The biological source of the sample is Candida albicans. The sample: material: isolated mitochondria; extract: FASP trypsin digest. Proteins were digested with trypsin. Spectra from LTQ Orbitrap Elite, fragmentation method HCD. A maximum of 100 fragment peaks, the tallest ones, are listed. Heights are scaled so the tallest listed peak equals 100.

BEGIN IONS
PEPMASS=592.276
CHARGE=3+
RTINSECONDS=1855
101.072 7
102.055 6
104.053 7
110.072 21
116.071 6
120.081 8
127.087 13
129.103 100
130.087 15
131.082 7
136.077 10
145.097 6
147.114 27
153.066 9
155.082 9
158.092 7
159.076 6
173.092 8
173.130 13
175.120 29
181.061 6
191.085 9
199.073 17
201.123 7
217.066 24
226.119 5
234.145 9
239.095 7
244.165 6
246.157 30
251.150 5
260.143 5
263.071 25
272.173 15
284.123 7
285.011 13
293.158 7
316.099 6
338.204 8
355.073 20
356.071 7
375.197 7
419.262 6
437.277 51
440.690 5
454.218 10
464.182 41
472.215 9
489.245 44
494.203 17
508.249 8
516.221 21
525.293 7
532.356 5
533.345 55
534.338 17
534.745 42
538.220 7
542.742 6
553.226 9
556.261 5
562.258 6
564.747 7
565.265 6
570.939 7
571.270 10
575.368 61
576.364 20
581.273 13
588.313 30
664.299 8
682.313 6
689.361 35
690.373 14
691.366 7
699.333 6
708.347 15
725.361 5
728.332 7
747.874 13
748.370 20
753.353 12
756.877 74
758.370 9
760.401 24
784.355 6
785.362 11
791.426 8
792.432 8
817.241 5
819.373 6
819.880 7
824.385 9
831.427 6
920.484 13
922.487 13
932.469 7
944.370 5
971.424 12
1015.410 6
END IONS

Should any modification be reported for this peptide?
Yes, it bears oxidation on M1.

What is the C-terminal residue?
Arginine (R).

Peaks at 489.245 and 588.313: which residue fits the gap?
Taking the difference yields 99.068, in agreement with valine (V), residue mass 99.068.

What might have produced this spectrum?
1. M[Oxidation]DPPRDDTAATVNEAR - 99%

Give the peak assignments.
mz,ion
756.877,y14++
489.245,y4
464.182,b8-NH3++
689.361,y6
246.157,y2
588.313,y5
175.120,y1
263.071,b2
760.401,y7
748.370,y14-NH3++
199.073,b2-CH4SO
708.347,y13++
581.273,internal-PPRDD
747.874,y14-H2O++
571.270,prec-CH4SO+++ isotope
472.215,y4-NH3
932.469,y9
104.053,imm(M)
570.939,prec-CH4SO+++
158.092,y1-NH3
375.197,y3
699.333,y13-H2O++
1015.410,b9
102.055,imm(E)
831.427,y8
944.370,b8

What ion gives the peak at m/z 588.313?
The signal at m/z 588.313 corresponds to y5, namely the last 5 residues (VNEAR), charge 1+.

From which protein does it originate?
Plasma membrane ATPase 1 (PMA1, P28877), residues 510 to 525.

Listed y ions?
y1, y2, y3, y4, y5, y6, y7, y8, y9, y13 and y14.

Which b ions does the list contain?
b2, b8 and b9.